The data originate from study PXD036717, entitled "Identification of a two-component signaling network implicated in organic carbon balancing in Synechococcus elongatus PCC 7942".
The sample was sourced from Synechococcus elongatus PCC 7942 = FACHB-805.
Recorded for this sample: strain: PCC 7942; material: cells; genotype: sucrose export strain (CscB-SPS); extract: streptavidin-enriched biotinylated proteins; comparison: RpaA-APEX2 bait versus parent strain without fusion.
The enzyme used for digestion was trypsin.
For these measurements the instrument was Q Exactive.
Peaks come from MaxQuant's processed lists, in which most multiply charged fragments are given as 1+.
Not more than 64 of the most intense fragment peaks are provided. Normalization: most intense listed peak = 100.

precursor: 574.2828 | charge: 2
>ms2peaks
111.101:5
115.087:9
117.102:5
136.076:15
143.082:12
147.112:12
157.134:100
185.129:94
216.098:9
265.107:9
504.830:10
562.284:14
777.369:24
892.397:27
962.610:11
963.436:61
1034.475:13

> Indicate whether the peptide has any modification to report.
Negative.

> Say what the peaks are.
147.11 is y1 +K, 562.28 is y5, 777.37 is y7 +SQ, 892.40 is y8 +D, 963.44 is y9 +A, 1034.48 is y10 +A, 185.13 is b2 +LA, 157.13 is a2, 115.09 is AA-CO internal, 143.08 is AA internal, 216.10 is SQ internal

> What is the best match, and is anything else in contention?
{"LAADSQSQAEK": "confident, 99%"}

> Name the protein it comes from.
Methyl-accepting chemotaxis sensory transducer with phytochrome sensor (Synpcc7942_0858, Q31PY1), residues 1148 to 1158; it is shared, with other genes numbering 1.